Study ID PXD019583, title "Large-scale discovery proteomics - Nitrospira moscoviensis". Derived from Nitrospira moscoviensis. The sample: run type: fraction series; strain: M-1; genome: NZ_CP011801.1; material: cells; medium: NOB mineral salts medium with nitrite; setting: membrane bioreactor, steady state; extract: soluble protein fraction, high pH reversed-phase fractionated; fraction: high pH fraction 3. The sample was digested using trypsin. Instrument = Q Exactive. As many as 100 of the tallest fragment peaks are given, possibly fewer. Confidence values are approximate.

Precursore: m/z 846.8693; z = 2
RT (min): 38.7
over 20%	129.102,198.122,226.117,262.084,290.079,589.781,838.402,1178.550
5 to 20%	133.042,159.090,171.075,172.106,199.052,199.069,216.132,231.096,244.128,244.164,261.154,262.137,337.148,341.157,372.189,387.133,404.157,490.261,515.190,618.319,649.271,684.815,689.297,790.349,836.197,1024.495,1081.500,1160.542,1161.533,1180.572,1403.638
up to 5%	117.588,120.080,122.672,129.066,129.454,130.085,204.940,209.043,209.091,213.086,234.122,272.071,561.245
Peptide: C[Carbamidomethyl]EPQPGWGYQTQNK
Estimated confidence: firm
Modifications: carbamidomethylation on C1 | Chemical formula: C73H105N21O24S | Monoisotopic mass: 1691.7362 Da | Bonds covered: 8 of 13 | Protein match: Uncharacterized protein (NITMOv2_1768, A0A0K2GB67) | Protein positions: 218-231 | Specificity: one end was not made by the enzyme
What each peak is: 129.102 y1-H2O; 130.085 y1-NH3; 133.042 a1; 159.090 W immonium; 198.122 internal PQ-CO; 226.117 internal PQ; 244.128 y2-NH3; 261.154 y2; 262.084 a2; 272.071 b2-H2O; 290.079 b2; 341.157 internal PGW; 372.189 y3-NH3; 387.133 b3; 490.261 y4; 515.190 b4; 561.245 internal PGWGY; 589.781 y10^2; 618.319 y5; 689.297 internal PGWGYQ; 838.402 y7; 1081.500 y9; 1160.542 y10-H2O; 1161.533 y10-NH3; 1178.550 y10